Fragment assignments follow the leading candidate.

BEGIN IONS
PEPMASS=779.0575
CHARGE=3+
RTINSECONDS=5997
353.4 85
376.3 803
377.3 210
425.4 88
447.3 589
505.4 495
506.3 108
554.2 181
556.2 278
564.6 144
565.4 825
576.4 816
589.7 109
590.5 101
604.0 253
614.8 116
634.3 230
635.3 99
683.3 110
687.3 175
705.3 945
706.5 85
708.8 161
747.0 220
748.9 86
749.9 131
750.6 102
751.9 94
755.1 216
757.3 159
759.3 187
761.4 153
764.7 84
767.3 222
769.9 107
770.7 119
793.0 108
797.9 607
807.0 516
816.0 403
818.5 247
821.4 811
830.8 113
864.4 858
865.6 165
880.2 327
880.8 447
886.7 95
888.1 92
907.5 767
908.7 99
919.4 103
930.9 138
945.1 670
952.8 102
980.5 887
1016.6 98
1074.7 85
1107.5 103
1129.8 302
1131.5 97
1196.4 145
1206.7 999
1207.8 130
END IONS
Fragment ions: 376.3 y1 +K[+229.1629], 447.3 y2 +A, 576.4 y3 +E, 705.3 y4 +E, 353.4 y4 2+, 818.5 y5 +L, 919.4 y6 +T, 1129.8 y8 +PL, 565.4 y8 2+, 886.7 y14 2+, 634.3 y16 3+ +AG, 1107.5 b11, 554.2 b11 2+, 1206.7 b12 +V, 604.0 b12 2+, 708.8 b14 2+ +PL, 759.3 b15 2+ +T, 816.0 b16 2+ +L, 880.8 b17 2+ +E, 945.1 b18 2+ +E, 980.5 b19 2+ +A, 683.3 b7-H2O, 807.0 b16-H2O 2+, 377.3 y1 13C, 1207.8 b12 13C
Top candidate: AFGC[+57.0215]AGHAGDYVPLTLEEAK[+229.1629] - good
Calculated monoisotopic mass: 2334.1517 Da
Error: -0.5 ppm
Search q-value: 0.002
From protein: fructose-bisphosphate aldolase (FBA, A0SNW9)
Protein positions: 298-317

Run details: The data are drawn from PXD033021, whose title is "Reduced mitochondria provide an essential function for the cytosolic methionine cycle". In terms of species, the sample is from Paratrimastix pyriformis. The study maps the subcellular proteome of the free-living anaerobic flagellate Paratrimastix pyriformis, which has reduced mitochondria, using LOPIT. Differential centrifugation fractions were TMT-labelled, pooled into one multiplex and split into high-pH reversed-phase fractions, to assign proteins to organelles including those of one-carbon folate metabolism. Experimental condition: material: cells; tmt channels: differential centrifugation subcellular fractions (LOPIT). The proteins underwent trypsin digestion. Spectra from Orbitrap Fusion, fragmentation method CID. Fragment m/z values are accurate only to about 0.5.